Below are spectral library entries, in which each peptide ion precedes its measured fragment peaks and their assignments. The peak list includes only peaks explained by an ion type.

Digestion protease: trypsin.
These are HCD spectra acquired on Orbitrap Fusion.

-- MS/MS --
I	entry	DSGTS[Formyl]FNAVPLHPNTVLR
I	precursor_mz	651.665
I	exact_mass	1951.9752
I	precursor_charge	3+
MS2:
120.081:0.19 [Imm-F]
173.128:0.11 [int. TV-CO]
175.071:0.14 [a2+]
175.119:0.18 [y1+]
185.055:0.13 [b2-H2O+]
186.087:0.10 [int. NA]
201.123:0.09 [int. TV]
203.066:0.12 [b2+]
242.077:0.20 [b3-H2O+]
262.119:0.09 [int. FN]
285.155:0.07 [int. NAV]
333.156:0.15 [int. FNA]
343.124:0.08 [b4-H2O+]
348.203:0.12 [int. PLH]
350.212:0.09 [y6++]
418.740:0.30 [y7++]
523.808:0.84 [y9++]
573.342:0.27 [y10++]
608.862:0.09 [y11++]
665.885:0.09 [y12++]
699.415:0.71 [y6+]
739.416:0.12 [y13++]
796.930:0.12 [y14++]
836.473:0.13 [y7+]
1046.610:1.00 [y9+]
Certainty: good, 90%

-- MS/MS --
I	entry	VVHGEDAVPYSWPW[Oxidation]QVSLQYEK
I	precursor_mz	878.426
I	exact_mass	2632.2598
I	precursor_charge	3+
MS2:
129.102:0.06 [y1-H2O+]
136.076:0.06 [Imm-Y]
147.113:0.07 [y1+]
159.092:0.49 [Imm-W]
233.128:0.11 [int. PY-CO]
258.145:0.05 [y2-H2O+]
261.123:0.10 [int. PY]
300.134:0.15 [int. PW[Oxidation]]
330.145:0.19 [int. PYS-H2O]
336.202:0.05 [b3+]
348.155:0.14 [int. PYS]
428.192:0.06 [int. PW[Oxidation]Q]
439.219:0.08 [y3+]
522.266:0.04 [b5+]
589.792:0.07 [y9-H2O++]
637.296:0.06 [b6+]
638.320:0.06 [y10-H2O++]
647.327:0.40 [y10++]
708.330:0.37 [b7+]
767.393:0.21 [y6+]
779.404:0.10 [a8+]
789.387:0.06 [b8-H2O+]
807.398:1.00 [b8+]
866.461:0.14 [y7+]
977.492:0.07 [y8-NH3+]
994.523:0.16 [y8+]
1067.513:0.07 [b10+]
1136.531:0.11 [b11-H2O+]
1154.550:0.10 [b11+]
1178.586:0.11 [y9-H2O+]
1196.591:0.05 [y9+]
1275.642:0.07 [y10-H2O+]
1293.648:0.46 [y10+]
1322.612:0.05 [b12-H2O+]
1340.625:0.06 [b12+]
Certainty: good, 90%